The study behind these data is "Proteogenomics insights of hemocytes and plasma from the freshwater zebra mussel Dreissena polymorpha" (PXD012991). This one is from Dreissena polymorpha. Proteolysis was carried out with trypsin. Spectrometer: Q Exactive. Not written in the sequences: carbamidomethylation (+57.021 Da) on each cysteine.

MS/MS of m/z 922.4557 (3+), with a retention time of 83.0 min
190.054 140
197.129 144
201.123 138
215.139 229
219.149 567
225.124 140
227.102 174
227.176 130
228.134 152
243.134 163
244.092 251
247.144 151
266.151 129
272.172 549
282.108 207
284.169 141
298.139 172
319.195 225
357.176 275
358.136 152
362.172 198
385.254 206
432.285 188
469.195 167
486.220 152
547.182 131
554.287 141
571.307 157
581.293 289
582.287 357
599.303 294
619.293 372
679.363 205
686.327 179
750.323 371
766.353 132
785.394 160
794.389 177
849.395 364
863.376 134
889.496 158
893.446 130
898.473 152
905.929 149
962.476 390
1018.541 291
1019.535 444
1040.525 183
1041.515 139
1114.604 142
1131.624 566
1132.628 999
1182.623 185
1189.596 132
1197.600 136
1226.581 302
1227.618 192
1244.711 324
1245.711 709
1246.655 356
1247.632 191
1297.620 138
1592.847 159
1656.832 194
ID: FVDPSVTSFEPEALGNLIVGM[Oxidation]DFHK (prob. 0.90)
PTMs: oxidation on M21
Theoretical neutral mass: 2764.3418 Da
Mass error: +1.2 ppm
Share of listed intensity explained: 23%
Cleavages seen: 9 of 24
Taxon: Dreissena polymorpha
Observed mass: 2764.345 Da
Peak identities: 284.17 -> y2; 750.32 -> y6; 849.40 -> y7; 962.48 -> y8; 1189.60 -> y10; 1656.83 -> y15; 893.45 -> y16++; 247.14 -> b2; 362.17 -> b3; 686.33 -> y6-CH4SO; 785.39 -> y7-CH4SO; 898.47 -> y8-CH4SO; 1182.62 -> y11-CH4SO; 1592.85 -> y15-CH4SO; 219.15 -> a2
Likely co-fragmented peptide: ELENLILENTELLATK, 2+, precursor 922.01. Ions: 243.13 -> b2; 319.20 -> y3; 432.29 -> y4; 486.22 -> b4; 599.30 -> b5; 889.50 -> y8; 1018.54 -> y9; 1131.62 -> y10; 1244.71 -> y11